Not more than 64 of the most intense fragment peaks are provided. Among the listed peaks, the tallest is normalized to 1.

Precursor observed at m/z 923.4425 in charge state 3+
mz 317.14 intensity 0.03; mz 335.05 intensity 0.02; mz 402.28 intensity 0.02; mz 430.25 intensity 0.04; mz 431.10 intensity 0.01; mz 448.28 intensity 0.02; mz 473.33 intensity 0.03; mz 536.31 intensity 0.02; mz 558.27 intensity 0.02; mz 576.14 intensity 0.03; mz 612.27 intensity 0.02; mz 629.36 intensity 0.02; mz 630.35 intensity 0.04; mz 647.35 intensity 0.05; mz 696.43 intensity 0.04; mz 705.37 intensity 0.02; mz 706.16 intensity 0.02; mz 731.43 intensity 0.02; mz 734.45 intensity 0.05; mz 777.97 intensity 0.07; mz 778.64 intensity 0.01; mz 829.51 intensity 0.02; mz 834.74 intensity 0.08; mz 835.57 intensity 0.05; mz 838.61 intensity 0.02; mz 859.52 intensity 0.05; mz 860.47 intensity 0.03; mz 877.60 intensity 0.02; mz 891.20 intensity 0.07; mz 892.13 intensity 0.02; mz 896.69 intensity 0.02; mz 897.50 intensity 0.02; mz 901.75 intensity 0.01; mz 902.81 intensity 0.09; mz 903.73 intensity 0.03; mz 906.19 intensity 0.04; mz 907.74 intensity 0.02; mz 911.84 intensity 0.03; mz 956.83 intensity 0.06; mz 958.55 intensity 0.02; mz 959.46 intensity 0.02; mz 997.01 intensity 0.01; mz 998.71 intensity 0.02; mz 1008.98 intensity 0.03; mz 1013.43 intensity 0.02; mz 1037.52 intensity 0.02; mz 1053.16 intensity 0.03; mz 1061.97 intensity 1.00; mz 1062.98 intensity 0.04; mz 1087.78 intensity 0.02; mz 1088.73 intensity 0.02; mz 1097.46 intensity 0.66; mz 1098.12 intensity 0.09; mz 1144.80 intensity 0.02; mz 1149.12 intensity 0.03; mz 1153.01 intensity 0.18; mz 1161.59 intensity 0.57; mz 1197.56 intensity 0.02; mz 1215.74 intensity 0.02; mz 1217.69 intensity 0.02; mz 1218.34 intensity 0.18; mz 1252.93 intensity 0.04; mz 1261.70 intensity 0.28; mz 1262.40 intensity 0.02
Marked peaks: 536.31 (y(2)+), 696.43 (y(3)+), 859.52 (y(4)+), 958.55 (y(5)+), 734.45 (y(10)++), 777.97 (y(11)++), 834.74 (y(12)++), 891.20 (y(13)++), 956.83 (y(14)++), 1061.97 (y(16)++), 1097.46 (y(17)++), 335.05 (b(3)+), 576.14 (b(5)+), 647.35 (b(6)+), 906.19 (b(17)++), 1153.01 (y(18)-NH3++), 317.14 (b(3)-H2O+), 629.36 (b(6)-H2O+), 630.35 (b(6)-NH3+), 860.47 (y(4)+ M+1), 959.46 (y(5)+ M+1)
Best hit: C(+57.02)SSLQAPIMLLSGHEGEVYC(+57.02)C(+57.02)K(+229.16) (prob. 0.99)
Calculated monoisotopic mass: 2767.3005 Da
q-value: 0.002
Taxon: Homo sapiens
Neutral mass: 2767.306 Da
Order taken from the database: C1-S3, L4-Q5, P7-I8, G13-E17, C21-K22

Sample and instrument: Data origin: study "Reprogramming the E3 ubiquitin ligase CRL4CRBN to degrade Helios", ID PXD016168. The origin of the sample is Homo sapiens. Sample conditions: run type: fraction series; strain: Jurkat; material: cells; health: T-cell acute lymphoblastic leukemia cell line; time: 4 hours; tmt channels: vehicle (DMSO) x3, ALV1 1 µM, ALV2 1 µM; fraction: 12. The proteins underwent trypsin digestion. Mass spectrometer Orbitrap Fusion Lumos, fragmentation CID. Low-resolution MS/MS; allow 0.5 m/z on fragment masses.